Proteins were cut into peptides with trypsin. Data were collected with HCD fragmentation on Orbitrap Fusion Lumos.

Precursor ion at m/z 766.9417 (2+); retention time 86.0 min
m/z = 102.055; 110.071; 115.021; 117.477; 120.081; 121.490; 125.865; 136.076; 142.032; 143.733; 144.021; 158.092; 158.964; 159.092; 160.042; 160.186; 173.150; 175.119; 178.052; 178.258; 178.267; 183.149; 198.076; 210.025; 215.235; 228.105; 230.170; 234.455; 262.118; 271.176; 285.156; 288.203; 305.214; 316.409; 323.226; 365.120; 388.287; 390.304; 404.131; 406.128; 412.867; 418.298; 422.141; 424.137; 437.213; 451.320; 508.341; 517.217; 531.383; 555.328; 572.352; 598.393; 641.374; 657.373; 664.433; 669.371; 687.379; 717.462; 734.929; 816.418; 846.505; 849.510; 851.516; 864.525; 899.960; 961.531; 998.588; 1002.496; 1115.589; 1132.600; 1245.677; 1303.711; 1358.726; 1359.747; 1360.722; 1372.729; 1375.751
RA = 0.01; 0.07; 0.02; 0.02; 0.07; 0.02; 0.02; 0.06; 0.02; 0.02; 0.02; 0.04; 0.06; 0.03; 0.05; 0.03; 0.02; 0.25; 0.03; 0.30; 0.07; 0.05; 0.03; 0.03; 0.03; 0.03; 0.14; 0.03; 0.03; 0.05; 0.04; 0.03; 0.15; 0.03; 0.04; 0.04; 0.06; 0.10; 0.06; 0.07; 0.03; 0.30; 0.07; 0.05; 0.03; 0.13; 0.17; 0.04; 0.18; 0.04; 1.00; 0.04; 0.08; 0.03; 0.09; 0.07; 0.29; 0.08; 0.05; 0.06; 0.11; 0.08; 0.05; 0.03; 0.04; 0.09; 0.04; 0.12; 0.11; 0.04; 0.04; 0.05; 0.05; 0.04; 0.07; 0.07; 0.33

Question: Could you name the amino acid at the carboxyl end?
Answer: Arginine, written R.

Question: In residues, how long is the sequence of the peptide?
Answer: 10 residues long.

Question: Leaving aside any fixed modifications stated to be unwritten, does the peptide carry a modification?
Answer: Yes, the peptide has a TMTpro tag on the N-terminus and deamidation on N5.

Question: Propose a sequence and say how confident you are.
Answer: (tmtpro)-LLWEN(deam)GNLLR
Match confidence: 99%

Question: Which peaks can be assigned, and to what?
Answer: y5+ = 572.352; b1+ = 418.298; y6+ = 687.379; y1+ = 175.119; b2+ = 531.383; tag ion = 305.214; y8+ = 1002.496; y9+ = 1115.589; b4+ = 846.505; a1+ = 390.304; b5+ = 961.531; b3+ = 717.462; y7+ = 816.418; y2-NH3+ = 271.176; b7+ = 1132.600; int GNL = 285.156; y1-NH3+ = 158.092; y5-NH3+ = 555.328; b8+ = 1245.677; y2+ = 288.203; immonium W = 159.092; immonium E = 102.055

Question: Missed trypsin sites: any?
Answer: Missed cleavages: none.

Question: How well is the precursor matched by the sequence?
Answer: Using the theoretical m/z of 766.9414, one obtains an error of +0.3 ppm.

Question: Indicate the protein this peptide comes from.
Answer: Complement C3 (C3, P01027), residues 1311 to 1320.